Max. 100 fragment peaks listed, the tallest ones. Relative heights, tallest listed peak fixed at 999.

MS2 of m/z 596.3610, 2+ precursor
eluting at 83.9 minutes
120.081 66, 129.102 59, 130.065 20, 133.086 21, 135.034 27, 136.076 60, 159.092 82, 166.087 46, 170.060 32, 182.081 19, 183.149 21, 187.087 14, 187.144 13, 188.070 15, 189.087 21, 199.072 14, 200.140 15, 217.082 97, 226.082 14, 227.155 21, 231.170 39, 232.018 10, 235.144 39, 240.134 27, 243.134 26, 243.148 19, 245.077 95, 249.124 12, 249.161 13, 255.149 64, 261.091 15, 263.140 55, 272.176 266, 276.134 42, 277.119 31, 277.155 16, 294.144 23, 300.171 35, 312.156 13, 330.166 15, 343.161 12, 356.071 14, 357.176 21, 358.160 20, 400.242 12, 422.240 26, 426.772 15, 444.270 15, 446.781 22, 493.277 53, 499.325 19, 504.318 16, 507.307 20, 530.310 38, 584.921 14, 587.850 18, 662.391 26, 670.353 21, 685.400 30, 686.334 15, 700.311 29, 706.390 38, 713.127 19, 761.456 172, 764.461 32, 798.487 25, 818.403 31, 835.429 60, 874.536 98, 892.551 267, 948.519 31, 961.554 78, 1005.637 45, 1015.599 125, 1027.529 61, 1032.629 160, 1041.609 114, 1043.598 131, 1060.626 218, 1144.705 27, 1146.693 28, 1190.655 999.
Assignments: {"231.170": "y2 +VL", "764.461": "y6", "892.551": "y7 +K", "446.781": "y7²⁺", "1005.637": "y8 +I", "300.171": "b2 +WI", "685.400": "b5 +KEK", "798.487": "b6 +I", "961.554": "b7 +Y", "1060.626": "b8 +V", "874.536": "y7-H2O", "1043.598": "b8-NH3", "272.176": "a2", "1032.629": "a8", "587.850": "parent-NH3²⁺", "499.325": "int(IKEK)", "504.318": "int(KIYV)", "136.076": "imm(Y)", "159.092": "imm(W)"}
Likeliest peptide: WIKEKIYVL
Reliability: very high, 99%
Theoretical neutral mass: 1190.7063 Da | Mass error: +0.9 ppm | Share of listed intensity explained: 35% | Backbone bonds with an ion: 7 of 8 | Species: Homo sapiens | Measured neutral mass: 1190.707 Da | Order not fixed by the main ion series: E4-K5
Probable co-eluting peptide: DEIENVAKQF/2 at m/z 596.80, with y1 166.087, b2 245.077, y2 294.144, b3 358.160, y3 422.240, y4 493.277, b6 700.311, y6 706.390, y7 835.429, y8 948.519

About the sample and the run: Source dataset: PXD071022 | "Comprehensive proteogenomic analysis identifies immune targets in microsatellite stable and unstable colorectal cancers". Sample organism: Homo sapiens. Experimental condition: material: primary tumor tissue (colon); clinical group: colorectal signet ring cell carcinoma; extract: HLA class I peptides (W6/32 immunoprecipitation). Protease: none. The peptides were measured on Orbitrap Ascend.